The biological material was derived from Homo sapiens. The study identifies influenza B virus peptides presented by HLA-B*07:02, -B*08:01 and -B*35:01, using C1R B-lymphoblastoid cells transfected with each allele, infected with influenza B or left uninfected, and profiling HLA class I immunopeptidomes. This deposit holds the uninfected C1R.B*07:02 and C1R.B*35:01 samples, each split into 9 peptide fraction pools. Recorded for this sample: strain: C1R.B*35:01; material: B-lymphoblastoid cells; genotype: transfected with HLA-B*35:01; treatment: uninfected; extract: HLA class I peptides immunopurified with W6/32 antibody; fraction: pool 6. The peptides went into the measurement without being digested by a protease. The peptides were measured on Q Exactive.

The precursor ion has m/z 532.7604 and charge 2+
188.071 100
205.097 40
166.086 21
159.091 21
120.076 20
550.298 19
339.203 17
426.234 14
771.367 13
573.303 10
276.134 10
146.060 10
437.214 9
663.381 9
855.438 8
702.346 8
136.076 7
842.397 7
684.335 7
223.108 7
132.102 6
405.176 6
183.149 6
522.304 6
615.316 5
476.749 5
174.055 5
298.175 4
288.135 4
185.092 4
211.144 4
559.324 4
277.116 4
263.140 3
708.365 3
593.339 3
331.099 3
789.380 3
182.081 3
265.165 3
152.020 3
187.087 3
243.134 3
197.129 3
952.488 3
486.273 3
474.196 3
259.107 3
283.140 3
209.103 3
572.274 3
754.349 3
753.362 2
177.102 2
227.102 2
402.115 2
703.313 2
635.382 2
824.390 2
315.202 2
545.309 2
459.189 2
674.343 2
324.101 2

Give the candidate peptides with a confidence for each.
SPIQFESAW [near certain, 99%]

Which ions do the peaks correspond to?
205.097 → y1+
159.091 → imm(W)
339.203 → int PIQ
426.234 → b4+
771.367 → b7-H2O+
573.303 → b5+
276.134 → y2+
702.346 → b6+
842.397 → b8-H2O+
684.335 → b6-H2O+
405.176 → int QFE
615.316 → int PIQFE
298.175 → b3+
185.092 → b2+
789.380 → b7+
187.087 → y1-H2O+
486.273 → int PIQF
474.196 → y4-H2O+
545.309 → a5+

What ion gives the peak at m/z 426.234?
The peak at m/z 426.234 belongs to b4+, i.e. the first 4 residues (SPIQ), charge 1+.

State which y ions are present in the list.
y1 and y2.